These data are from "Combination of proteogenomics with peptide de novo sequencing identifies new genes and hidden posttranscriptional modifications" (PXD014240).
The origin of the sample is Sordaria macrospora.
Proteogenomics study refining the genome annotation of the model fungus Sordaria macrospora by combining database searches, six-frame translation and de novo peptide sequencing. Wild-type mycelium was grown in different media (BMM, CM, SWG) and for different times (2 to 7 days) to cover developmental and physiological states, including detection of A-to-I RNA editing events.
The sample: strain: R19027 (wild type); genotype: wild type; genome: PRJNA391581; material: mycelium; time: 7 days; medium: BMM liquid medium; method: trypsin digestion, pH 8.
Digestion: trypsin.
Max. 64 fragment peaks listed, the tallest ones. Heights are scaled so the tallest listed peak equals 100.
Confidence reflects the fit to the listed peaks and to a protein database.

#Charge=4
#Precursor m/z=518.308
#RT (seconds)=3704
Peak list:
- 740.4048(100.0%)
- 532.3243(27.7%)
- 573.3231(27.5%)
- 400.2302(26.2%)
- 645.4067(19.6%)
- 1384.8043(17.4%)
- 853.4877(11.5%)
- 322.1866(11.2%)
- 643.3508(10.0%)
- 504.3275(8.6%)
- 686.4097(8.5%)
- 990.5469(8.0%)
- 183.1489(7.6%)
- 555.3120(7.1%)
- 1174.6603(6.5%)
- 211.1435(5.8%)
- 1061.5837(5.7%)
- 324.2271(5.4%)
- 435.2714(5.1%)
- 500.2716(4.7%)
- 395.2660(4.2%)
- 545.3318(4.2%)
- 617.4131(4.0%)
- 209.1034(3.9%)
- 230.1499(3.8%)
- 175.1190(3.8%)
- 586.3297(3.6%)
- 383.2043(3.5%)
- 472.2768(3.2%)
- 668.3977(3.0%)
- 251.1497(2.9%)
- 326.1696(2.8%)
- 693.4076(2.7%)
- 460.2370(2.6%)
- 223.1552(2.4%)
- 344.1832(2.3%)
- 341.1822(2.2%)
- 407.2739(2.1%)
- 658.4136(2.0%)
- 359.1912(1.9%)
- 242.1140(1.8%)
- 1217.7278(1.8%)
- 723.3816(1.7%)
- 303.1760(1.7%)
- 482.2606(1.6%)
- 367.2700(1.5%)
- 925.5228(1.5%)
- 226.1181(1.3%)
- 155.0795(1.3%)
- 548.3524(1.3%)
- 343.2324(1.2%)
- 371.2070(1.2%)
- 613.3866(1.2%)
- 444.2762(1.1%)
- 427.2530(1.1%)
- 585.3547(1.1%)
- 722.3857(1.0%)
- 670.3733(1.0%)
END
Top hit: TKETLIPILAHIPGSVPQR
Match confidence: 99%
Modifications: none | Chemical formula: C94H160N26O26 | Bonds covered: 15 of 18 | Protein match: Carboxymethylenebutenolidase (SMACR_07279, A0A8S8ZN25) | Organism: Sordaria macrospora | Measured neutral mass: 2069.203 Da
What each peak is: 155.0795 internal PG | 175.1190 y1 | 183.1489 internal IP-CO | 209.1034 internal AH | 211.1435 internal IP | 223.1552 internal HI-CO | 226.1181 internal PQ | 230.1499 b2 | 242.1140 internal PGS | 251.1497 internal HI | 303.1760 y2 | 322.1866 internal LAH | 324.2271 internal LIP | 326.1696 internal ETL-H2O | 341.1822 b3-H2O | 344.1832 internal ETL | 359.1912 b3 | 383.2043 y3-NH3 | 395.2660 internal PILA | 400.2302 y3 | 435.2714 internal ILAH | 444.2762 b12(3+) | 460.2370 b4 | 472.2768 internal KETL | 532.3243 b10-NH3(2+) | 545.3318 a5 | 555.3120 b5-H2O | 573.3231 b5 | 586.3297 y5 | 643.3508 y6 | 645.4067 internal PILAHI | 658.4136 a6 | 668.3977 b6-H2O | 686.4097 b6 | 723.3816 y7-NH3 | 740.4048 y7 | 853.4877 y8 | 990.5469 y9 | 1061.5837 y10 | 1174.6603 y11 | 1217.7278 b11 | 1384.8043 y13